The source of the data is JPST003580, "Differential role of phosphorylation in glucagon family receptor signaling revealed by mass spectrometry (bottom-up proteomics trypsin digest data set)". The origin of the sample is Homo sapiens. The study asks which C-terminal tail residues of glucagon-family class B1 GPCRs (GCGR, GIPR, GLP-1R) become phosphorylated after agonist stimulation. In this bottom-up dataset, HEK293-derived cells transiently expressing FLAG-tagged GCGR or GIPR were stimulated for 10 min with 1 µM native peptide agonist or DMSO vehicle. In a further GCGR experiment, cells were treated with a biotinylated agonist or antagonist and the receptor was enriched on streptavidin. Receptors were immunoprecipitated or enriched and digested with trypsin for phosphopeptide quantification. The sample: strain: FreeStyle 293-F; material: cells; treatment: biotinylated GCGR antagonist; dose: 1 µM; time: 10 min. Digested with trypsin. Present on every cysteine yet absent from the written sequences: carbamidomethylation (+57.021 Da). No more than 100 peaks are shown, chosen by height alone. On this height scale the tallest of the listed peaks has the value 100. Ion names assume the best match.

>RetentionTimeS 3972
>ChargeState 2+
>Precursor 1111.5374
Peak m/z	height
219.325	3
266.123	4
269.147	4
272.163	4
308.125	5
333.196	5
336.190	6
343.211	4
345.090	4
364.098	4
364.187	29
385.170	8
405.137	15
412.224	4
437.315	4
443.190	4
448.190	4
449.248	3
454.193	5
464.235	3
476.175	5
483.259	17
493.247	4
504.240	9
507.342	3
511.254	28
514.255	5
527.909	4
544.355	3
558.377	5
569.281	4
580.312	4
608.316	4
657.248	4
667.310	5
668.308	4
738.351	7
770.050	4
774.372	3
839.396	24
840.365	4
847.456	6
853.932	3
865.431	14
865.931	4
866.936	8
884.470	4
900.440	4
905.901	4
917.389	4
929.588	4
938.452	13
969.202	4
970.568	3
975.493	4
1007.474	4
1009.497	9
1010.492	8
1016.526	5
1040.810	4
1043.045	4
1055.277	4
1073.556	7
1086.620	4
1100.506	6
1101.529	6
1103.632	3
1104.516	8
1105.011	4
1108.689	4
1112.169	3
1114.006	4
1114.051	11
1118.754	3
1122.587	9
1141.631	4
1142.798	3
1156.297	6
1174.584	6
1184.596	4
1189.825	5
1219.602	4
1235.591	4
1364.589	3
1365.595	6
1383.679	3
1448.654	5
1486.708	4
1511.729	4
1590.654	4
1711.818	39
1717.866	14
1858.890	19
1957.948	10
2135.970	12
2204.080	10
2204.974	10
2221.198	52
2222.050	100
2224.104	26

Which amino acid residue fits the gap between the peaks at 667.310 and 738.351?
A gap of 71.041 fits alanine (A), residue mass 71.037.

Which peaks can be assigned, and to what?
504.240,y4+
667.310,y5+
738.351,y6+
839.396,y7+
938.452,y8+
1009.497,y9+
1122.587,y10+
1711.818,y15+
1858.890,y16+
1957.948,y17+
364.187,b3+
511.254,b4+
608.316,b5+
1100.506,b9+
1383.679,b12+
493.247,b4-H2O+
336.190,a3+
483.259,a4+
580.312,a5+
272.163,int(AVT)
668.308,y5+ isotope
1010.492,y9+ isotope

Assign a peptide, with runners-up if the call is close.
TYVFPETDFIAVTAYQNDK (0.99)

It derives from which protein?
T-box transcription factor TBX2 (TBX2, Q13207), residues 252 to 270.

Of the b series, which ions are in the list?
b3, b4, b5, b9 and b12.

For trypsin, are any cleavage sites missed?
No missed sites.

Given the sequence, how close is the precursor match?
The m/z calculates to 1111.5362, so the error is +1.0 ppm.